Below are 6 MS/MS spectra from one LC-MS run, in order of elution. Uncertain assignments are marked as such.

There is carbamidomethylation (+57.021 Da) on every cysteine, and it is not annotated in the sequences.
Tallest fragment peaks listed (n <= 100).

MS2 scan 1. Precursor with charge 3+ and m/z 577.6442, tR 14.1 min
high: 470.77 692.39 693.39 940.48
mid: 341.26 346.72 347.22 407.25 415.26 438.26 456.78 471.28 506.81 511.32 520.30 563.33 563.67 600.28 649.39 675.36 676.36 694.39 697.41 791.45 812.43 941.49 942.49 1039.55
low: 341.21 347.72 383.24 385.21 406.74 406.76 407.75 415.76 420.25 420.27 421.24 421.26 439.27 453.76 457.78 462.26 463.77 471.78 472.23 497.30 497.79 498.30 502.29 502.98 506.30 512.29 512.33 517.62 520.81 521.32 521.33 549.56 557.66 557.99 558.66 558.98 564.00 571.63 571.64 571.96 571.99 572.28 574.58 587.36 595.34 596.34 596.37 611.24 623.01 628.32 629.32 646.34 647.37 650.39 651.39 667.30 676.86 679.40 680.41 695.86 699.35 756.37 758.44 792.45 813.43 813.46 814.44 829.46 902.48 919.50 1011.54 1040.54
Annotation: [(829.46, "y8"), (1039.55, "y10"), (346.72, "b6²⁺"), (675.36, "b6-NH3"), (692.39, "b6 or b13²⁺"), (1040.54, "y10+i")]
Plausible peptides: {"LHPEQSPLPSLALSEL": 0.75, "something unlisted": 0.25}

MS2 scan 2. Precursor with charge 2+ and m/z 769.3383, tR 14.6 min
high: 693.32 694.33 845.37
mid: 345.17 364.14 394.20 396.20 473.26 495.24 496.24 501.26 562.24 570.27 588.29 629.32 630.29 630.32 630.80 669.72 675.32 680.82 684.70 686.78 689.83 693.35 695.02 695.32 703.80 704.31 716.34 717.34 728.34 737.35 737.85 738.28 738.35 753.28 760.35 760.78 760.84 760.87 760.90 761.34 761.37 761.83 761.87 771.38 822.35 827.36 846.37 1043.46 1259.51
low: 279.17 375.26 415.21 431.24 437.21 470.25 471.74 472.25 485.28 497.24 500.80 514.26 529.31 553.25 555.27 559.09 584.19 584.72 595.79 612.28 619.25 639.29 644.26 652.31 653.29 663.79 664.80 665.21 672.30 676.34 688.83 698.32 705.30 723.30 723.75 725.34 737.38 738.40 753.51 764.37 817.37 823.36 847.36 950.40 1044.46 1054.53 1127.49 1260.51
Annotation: [(279.17, "y2"), (394.20, "y3"), (495.24, "y4"), (693.32, "y6"), (822.35, "y7"), (950.40, "y8"), (345.17, "b3"), (473.26, "b4"), (588.29, "b5"), (716.34, "b6"), (845.37, "b7"), (1043.46, "b9"), (1259.51, "b11"), (630.29, "b11²⁺"), (703.80, "b12²⁺"), (675.32, "y6-H2O"), (570.27, "b5-H2O"), (698.32, "b6-H2O"), (827.36, "b7-H2O"), (1127.49, "b10-NH3"), (817.37, "a7"), (760.35, "p-H2O²⁺"), (676.34, "y6-H2O+i"), (823.36, "y7+i"), (846.37, "b7+i"), (1044.46, "b9+i"), (1260.51, "b11+i")]
Plausible peptides: {"SEQKDQEPTTDM(ox)L": 0.99}
Modifications: oxidation on M12
Formula: C61H100N16O28S
Monoisotopic mass: 1536.6614 Da
Source protein: Microtubule-associated protein 2 (MAP2, P11137)
Residues: 482-494

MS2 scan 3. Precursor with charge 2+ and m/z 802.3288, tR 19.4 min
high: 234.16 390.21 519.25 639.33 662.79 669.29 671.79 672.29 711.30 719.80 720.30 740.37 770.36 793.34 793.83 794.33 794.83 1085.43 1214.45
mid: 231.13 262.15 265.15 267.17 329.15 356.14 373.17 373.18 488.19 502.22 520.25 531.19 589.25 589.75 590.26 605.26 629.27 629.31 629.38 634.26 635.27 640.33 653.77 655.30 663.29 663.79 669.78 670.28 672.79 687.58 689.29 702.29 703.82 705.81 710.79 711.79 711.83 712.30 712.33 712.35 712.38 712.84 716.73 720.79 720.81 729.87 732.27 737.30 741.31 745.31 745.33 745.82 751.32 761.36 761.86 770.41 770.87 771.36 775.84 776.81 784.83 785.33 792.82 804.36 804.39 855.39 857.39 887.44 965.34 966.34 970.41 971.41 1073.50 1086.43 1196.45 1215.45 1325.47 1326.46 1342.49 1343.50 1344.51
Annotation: [(267.17, "y2"), (639.33, "y5"), (740.37, "y6"), (855.39, "y7"), (970.41, "y8"), (1085.43, "y9"), (1214.45, "y10"), (1342.49, "y11"), (671.79, "y11²⁺"), (745.33, "y12²⁺"), (262.15, "b2"), (390.21, "b3"), (519.25, "b4"), (634.26, "b5"), (965.34, "b8"), (669.29, "b11²⁺"), (719.80, "b12²⁺"), (1196.45, "y10-H2O"), (373.17, "b3-NH3"), (502.22, "b4-NH3"), (732.27, "b6-NH3"), (234.16, "a2"), (793.34, "p-H2O²⁺"), (635.27, "b5+i"), (741.31, "y6+i"), (971.41, "y8+i"), (1086.43, "y9+i"), (1215.45, "y10+i"), (1343.50, "y11+i")]
Plausible peptides: {"NFQEDDDTSRETF": 0.99}
Modifications: none
Formula: C66H94N18O29
Monoisotopic mass: 1602.6434 Da
Source protein: Phosphorylated adapter RNA export protein (PHAX, Q9H814)
Residues: 342-354

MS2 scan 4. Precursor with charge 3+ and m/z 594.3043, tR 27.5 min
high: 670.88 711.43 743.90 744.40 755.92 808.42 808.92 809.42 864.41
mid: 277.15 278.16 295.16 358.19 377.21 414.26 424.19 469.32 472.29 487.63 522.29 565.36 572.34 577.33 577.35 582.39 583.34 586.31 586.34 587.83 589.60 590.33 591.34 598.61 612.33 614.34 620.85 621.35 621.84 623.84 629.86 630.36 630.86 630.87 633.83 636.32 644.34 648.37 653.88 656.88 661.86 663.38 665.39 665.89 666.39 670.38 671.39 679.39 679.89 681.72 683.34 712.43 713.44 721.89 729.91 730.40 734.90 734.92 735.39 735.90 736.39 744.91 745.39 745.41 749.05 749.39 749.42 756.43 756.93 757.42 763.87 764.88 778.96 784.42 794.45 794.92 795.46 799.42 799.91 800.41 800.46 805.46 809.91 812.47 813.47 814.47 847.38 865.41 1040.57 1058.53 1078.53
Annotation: [(295.16, "y2"), (424.19, "y3"), (1058.53, "b10"), (586.34, "b11²⁺"), (629.86, "b12²⁺"), (679.39, "b13²⁺"), (743.90, "b14²⁺"), (808.42, "b15²⁺"), (277.15, "y2-H2O"), (620.85, "b12-H2O²⁺"), (670.38, "b13-H2O²⁺"), (799.42, "b15-H2O²⁺ or a7")]
Plausible peptides: {"KKLDLDNSGSLSVEEF": 0.99}
Modifications: none
Formula: C77H125N19O29
Monoisotopic mass: 1779.8891 Da
Source protein: Calcineurin subunit B type 1 (PPP3R1, P63098)
Residues: 28-43

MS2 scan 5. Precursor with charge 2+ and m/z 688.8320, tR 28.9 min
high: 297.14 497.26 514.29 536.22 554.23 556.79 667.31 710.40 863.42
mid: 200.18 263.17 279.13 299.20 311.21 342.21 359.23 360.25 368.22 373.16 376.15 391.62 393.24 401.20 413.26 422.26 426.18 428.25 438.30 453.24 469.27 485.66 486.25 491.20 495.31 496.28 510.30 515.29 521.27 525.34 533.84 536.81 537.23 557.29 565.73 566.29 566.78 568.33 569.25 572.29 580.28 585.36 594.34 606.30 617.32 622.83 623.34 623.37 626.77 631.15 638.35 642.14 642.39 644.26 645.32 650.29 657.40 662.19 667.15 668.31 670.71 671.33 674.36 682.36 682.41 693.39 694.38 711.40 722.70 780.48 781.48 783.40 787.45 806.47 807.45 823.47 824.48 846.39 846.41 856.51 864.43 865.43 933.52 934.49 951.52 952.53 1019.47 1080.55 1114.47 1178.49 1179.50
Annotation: [(297.14, "y2"), (426.18, "y3"), (554.23, "y4"), (667.31, "y5"), (863.42, "y7"), (299.20, "b3"), (413.26, "b4"), (514.29, "b5"), (710.40, "b7"), (823.47, "b8"), (951.52, "b9"), (1080.55, "b10"), (279.13, "y2-H2O"), (536.22, "y4-H2O"), (650.29, "y5-NH3"), (846.39, "y7-NH3"), (496.28, "b5-H2O"), (497.26, "b5-NH3"), (594.34, "b6-NH3"), (693.39, "b7-NH3"), (806.47, "b8-NH3"), (933.52, "b9-H2O"), (486.25, "a5"), (668.31, "y5+i"), (711.40, "b7+i"), (824.48, "b8+i"), (864.43, "y7+i")]
Plausible peptides: {"ANINTPVLQEDY": 0.90}
Modifications: none
Formula: C60H93N15O22
Monoisotopic mass: 1375.6620 Da
Source protein: Isoform 10 of Sorbin and SH3 domain-containing protein 2 (SORBS2, O94875-10)
Residues: 43-54

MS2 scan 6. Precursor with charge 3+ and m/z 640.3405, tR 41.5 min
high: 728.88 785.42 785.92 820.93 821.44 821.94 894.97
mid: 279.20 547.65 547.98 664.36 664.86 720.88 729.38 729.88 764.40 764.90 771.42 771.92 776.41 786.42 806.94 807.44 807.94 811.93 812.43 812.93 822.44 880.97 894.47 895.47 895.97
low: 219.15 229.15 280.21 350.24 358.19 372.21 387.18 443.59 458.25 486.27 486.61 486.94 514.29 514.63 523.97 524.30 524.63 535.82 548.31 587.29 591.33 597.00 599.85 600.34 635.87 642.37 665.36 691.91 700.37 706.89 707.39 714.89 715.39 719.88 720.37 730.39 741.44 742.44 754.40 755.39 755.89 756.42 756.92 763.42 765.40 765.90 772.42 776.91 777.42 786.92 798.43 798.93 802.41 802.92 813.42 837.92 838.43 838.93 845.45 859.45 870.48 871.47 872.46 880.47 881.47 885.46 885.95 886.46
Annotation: [(279.20, "y2"), (350.24, "y3"), (514.29, "b4"), (642.37, "b5"), (741.44, "b6"), (870.48, "b7"), (599.85, "b10²⁺"), (664.36, "b11²⁺"), (728.88, "b12²⁺"), (785.42, "b13²⁺"), (820.93, "b14²⁺"), (547.65, "b14³⁺"), (894.47, "b15²⁺"), (811.93, "b14-H2O²⁺"), (742.44, "b6+i"), (871.47, "b7+i")]
Plausible peptides: {"DLERKVESLQEEIAFL": 0.99}
Modifications: none
Formula: C85H139N21O29
Monoisotopic mass: 1918.0048 Da
Source protein: Vimentin (VIM, P08670)
Residues: 219-234

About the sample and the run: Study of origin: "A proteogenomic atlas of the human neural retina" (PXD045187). The sample comes from Homo sapiens. Proteogenomic atlas of the healthy human neural retina, combining long-read RNA sequencing, whole-genome sequencing and shotgun proteomics to find novel transcript and protein isoforms. Neural retina from three donors without visual impairment was digested with several proteases to maximise coverage and searched against a custom database of predicted novel open reading frames. Sample conditions: material: neural retina; clinical group: healthy (no visual impairment). The peptides come from proteins digested with chymotrypsin. MS instrument: timsTOF Pro 2. The fragment scans are low resolution (about ±0.5 m/z).